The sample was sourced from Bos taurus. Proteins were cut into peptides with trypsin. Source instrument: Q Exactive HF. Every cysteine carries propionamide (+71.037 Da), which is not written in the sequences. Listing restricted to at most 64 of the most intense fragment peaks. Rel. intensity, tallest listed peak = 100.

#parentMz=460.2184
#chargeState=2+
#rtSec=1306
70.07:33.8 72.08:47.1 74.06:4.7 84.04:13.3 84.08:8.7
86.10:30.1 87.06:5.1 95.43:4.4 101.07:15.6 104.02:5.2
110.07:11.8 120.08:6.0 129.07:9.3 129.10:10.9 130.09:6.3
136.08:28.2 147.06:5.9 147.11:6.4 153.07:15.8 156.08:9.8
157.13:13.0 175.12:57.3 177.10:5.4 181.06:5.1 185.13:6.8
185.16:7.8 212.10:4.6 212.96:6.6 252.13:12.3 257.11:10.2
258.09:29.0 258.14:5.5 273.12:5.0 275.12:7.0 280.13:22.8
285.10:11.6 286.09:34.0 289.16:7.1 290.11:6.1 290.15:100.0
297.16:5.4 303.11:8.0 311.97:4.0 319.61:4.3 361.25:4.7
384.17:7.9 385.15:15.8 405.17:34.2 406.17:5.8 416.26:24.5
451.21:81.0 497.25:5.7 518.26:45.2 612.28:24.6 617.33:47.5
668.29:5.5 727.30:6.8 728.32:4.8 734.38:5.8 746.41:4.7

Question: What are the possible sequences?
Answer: QCVIDDR, probability 99%

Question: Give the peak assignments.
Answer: immonium V = 72.08 | immonium Q-NH3 = 84.04 | immonium L/I = 86.10 | a1 = 101.07 | y1 = 175.12 | y2-NH3 = 273.12 | a2 = 275.12 | b2-H2O = 285.10 | b2-NH3 = 286.09 | y2 = 290.15 | b2 = 303.11 | b3-H2O = 384.17 | b3-NH3 = 385.15 | y3 = 405.17 | parent-H2O(2+) = 451.21 | b4-H2O = 497.25 | y4 = 518.26 | b5-H2O = 612.28 | y5 = 617.33

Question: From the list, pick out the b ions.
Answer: b2.

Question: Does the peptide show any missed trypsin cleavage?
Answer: The peptide contains none.

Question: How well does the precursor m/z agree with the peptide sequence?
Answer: Theoretical m/z 460.2187; mass error -0.7 ppm.